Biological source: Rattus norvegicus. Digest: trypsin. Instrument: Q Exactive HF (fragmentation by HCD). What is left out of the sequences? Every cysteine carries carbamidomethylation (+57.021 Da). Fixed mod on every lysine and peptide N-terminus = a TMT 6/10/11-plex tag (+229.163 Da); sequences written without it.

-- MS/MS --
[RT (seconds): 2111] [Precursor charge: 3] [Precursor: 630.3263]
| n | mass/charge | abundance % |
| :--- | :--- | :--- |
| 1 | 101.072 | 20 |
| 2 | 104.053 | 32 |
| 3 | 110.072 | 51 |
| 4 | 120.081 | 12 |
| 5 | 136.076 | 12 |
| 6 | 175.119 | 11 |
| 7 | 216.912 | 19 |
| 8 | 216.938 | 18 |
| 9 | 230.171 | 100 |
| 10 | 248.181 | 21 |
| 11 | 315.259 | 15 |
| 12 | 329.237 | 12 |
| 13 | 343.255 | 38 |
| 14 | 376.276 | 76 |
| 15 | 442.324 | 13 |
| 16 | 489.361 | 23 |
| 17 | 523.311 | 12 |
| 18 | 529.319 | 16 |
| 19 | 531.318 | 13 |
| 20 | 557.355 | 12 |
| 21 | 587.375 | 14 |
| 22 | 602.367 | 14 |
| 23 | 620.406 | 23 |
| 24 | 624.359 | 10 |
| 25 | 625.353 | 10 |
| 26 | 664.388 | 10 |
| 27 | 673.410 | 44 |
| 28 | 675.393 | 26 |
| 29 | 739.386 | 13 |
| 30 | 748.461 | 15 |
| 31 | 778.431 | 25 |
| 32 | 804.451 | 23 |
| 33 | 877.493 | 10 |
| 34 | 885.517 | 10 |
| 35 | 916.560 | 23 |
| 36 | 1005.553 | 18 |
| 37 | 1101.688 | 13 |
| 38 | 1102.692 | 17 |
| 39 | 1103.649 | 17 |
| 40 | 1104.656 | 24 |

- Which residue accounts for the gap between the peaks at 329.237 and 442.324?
  Spacing 113.087 -> leucine or isoleucine (L/I), residue mass 113.084.

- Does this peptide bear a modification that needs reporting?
  Yes, it has oxidation on M12.

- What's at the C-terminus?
  Lysine [K].

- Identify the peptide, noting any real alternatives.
  VISSGMQSMDTM(+15.99)K
Assignment confidence: 99%
Could also be: none found

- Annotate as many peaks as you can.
  230.171 = cleaved tag; 376.276 = y1+; 673.410 = b5+; 104.053 = M immonium; 804.451 = b6+; 101.072 = Q immonium; 442.324 = b2+; 739.386 = y4+; 329.237 = b1+; 523.311 = y2+; 624.359 = y3+

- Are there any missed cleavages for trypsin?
  No missed sites.

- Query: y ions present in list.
  y1, y2, y3 and y4.

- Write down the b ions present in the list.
  b1, b2, b5 and b6.

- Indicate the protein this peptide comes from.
  N-acetylneuraminate-9-phosphate synthase (Nans, A0A8I6GKW3), residues 154 to 166; it is shared, with other genes numbering 1.